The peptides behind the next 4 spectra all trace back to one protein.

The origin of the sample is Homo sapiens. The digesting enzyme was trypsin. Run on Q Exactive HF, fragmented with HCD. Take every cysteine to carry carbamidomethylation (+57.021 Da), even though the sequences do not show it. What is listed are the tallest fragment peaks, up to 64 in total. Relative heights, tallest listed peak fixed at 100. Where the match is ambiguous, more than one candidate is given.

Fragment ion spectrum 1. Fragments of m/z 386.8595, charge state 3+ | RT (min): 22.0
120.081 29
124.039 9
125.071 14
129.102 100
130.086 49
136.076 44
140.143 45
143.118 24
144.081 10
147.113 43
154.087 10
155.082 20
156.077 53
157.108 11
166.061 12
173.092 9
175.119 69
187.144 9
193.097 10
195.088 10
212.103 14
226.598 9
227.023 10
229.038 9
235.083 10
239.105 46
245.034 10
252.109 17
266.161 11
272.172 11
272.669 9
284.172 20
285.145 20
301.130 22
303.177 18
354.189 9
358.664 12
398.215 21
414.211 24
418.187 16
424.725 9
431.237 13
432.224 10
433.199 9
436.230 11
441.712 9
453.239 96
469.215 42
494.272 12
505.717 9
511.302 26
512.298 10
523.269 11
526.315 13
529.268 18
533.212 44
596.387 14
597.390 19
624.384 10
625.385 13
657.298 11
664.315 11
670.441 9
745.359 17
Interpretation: LYHGEGAQQR (99%)
Interpreted peaks:
* 175.12 = y1
* 303.18 = y2
* 431.24 = y3
* 745.36 = y7
* 441.71 = y8++
* 414.21 = b3
* 657.30 = b6
* 157.11 = y1-H2O
* 433.20 = y8-NH3++
* 136.08 = imm(Y)

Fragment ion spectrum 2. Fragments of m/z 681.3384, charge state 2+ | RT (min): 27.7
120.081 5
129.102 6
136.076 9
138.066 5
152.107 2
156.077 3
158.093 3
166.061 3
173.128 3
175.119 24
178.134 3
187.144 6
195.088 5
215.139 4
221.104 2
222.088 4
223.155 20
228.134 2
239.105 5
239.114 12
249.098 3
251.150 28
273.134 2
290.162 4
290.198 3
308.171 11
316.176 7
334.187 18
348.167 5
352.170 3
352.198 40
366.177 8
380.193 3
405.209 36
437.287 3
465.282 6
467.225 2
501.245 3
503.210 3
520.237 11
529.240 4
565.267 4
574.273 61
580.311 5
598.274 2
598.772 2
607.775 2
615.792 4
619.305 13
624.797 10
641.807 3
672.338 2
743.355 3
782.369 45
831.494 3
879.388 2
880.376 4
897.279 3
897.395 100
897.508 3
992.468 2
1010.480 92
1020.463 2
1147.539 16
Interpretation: LTHLDYVDTER (99%)
Interpreted peaks:
* 175.12 = y1
* 405.21 = y3
* 520.24 = y4
* 619.31 = y5
* 782.37 = y6
* 897.40 = y7
* 1010.48 = y8
* 1147.54 = y9
* 574.27 = y9++
* 624.80 = y10++
* 215.14 = b2
* 352.20 = b3
* 465.28 = b4
* 580.31 = b5
* 158.09 = y1-NH3
* 503.21 = y4-NH3
* 879.39 = y7-H2O
* 880.38 = y7-NH3
* 992.47 = y8-H2O
* 565.27 = y9-H2O++
* 615.79 = y10-H2O++
* 334.19 = b3-H2O
* 187.14 = a2
* 437.29 = a4
* 672.34 = parent-H2O++
* 221.10 = int. TH-H2O
* 223.16 = int. HL-CO
* 239.11 = int. TH
* 251.15 = int. HL
* 366.18 = int. HLD
* 467.23 = int. THLD
* 529.24 = int. HLDY
* 136.08 = imm(Y)

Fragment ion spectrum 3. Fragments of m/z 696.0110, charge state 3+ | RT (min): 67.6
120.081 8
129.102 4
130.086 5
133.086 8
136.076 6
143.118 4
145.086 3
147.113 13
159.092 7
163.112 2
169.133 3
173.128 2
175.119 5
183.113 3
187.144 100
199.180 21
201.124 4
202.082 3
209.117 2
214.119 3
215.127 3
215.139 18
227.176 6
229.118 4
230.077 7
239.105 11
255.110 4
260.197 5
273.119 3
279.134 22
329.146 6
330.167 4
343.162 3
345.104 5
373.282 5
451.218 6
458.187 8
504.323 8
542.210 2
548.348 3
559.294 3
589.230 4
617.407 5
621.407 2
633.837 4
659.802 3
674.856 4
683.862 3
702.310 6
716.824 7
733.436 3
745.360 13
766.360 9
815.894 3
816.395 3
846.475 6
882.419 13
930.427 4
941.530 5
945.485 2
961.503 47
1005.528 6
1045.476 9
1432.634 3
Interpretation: LLDNVVNCLYHGEGAQQR (99%)
Interpreted peaks:
* 175.12 = y1
* 559.29 = y5
* 745.36 = y7
* 882.42 = y8
* 1045.48 = y9
* 659.80 = y11++
* 1432.63 = y12
* 716.82 = y12++
* 766.36 = y13++
* 815.89 = y14++
* 930.43 = y16++
* 227.18 = b2
* 199.18 = a2
* 329.15 = int. DNV
* 343.16 = int. LDN
* 136.08 = imm(Y)
* 816.40 = y14++ iso1

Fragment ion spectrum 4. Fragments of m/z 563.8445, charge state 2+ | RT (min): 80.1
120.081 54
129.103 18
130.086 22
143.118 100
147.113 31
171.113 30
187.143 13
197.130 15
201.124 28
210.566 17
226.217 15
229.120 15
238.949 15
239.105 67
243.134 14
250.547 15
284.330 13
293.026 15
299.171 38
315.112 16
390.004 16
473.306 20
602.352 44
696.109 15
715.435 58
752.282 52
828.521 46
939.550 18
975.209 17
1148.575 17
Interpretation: GLQILENVIK (99%)
Interpreted peaks:
* 147.11 = y1
* 473.31 = y4
* 602.35 = y5
* 715.44 = y6
* 828.52 = y7
* 171.11 = b2
* 299.17 = b3
* 129.10 = y1-H2O
* 130.09 = y1-NH3
* 939.55 = y8-NH3
* 143.12 = a2
* 243.13 = int. LE

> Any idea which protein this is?
Exportin-1 (XPO1, O14980).

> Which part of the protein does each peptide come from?
LLDNVVNCLYHGEGAQQR (27-44), LYHGEGAQQR (35-44), GLQILENVIK (79-88), LTHLDYVDTER (464-474).

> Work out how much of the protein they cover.
4% of the protein: 39 of 1071 residues.